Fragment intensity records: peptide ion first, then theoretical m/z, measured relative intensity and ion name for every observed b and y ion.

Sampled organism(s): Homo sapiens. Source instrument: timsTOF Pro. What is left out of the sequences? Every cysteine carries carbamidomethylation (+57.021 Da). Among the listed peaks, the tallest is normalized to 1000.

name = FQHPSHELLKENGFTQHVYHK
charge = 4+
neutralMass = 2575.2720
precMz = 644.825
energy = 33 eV
|| m/z || int || Annotation ||
|| 276.134 || 108 || b2 ||
|| 284.172 || 991 || y2 ||
|| 413.193 || 514 || b3 ||
|| 447.235 || 423 || y3 ||
|| 530.272 || 1000 || y8(2+) ||
|| 680.326 || 955 || y11(2+) ||
|| 683.362 || 441 || y5 ||
|| 811.421 || 369 || y6 ||
|| 912.469 || 964 || y7 ||
|| 947.466 || 766 || b16(2+) ||
|| 1089.548 || 81 || b9 ||

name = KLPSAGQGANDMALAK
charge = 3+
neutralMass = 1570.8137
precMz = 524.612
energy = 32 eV
|| m/z || int || Annotation ||
|| 218.150 || 1000 || y2 ||
|| 426.271 || 687 || b4 ||
|| 497.308 || 424 || b5 ||
|| 533.312 || 627 || y5 ||
|| 648.339 || 305 || y6 ||
|| 739.410 || 381 || b8 ||
|| 762.381 || 500 || y7 ||
|| 833.419 || 186 || y8 ||
|| 890.440 || 93 || y9 ||

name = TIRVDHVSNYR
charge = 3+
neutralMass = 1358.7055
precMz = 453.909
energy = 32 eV
|| m/z || int || Annotation ||
|| 293.171 || 706 || b5(2+) ||
|| 338.182 || 739 || y2 ||
|| 371.240 || 386 || b3 ||
|| 452.225 || 496 || y3 ||
|| 539.257 || 756 || y4 ||
|| 585.336 || 1000 || b5 ||
|| 629.836 || 613 || y10(2+) ||
|| 638.326 || 529 || y5 ||

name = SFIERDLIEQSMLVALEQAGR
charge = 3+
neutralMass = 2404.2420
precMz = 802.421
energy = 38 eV
|| m/z || int || Annotation ||
|| 235.108 || 746 || b2 ||
|| 431.227 || 909 || b7(2+) ||
|| 431.236 || 1000 || y4 ||
|| 560.279 || 927 || y5 ||
|| 616.320 || 191 || b10(2+) ||
|| 659.836 || 873 || b11(2+) ||
|| 673.363 || 709 || y6 ||
|| 744.400 || 864 || y7 ||
|| 748.362 || 800 || b6 ||
|| 843.468 || 664 || y8 ||
|| 861.446 || 427 || b7 ||
|| 886.964 || 491 || y16(2+) ||
|| 956.552 || 609 || y9 ||
|| 974.531 || 673 || b8 ||
|| 1029.536 || 500 || y18(2+) ||
|| 1087.593 || 491 || y10 ||
|| 1103.573 || 418 || b9 ||
|| 1174.625 || 545 || y11 ||

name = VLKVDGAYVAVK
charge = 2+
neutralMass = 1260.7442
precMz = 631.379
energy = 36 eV
|| m/z || int || Annotation ||
|| 317.218 || 1000 || y3 ||
|| 440.323 || 720 || b4 ||
|| 555.350 || 88 || b5 ||
|| 650.387 || 640 || y6 ||
|| 822.436 || 440 || y8 ||
|| 921.504 || 448 || y9 ||
|| 1016.578 || 256 || b10 ||
|| 1049.599 || 432 || y10 ||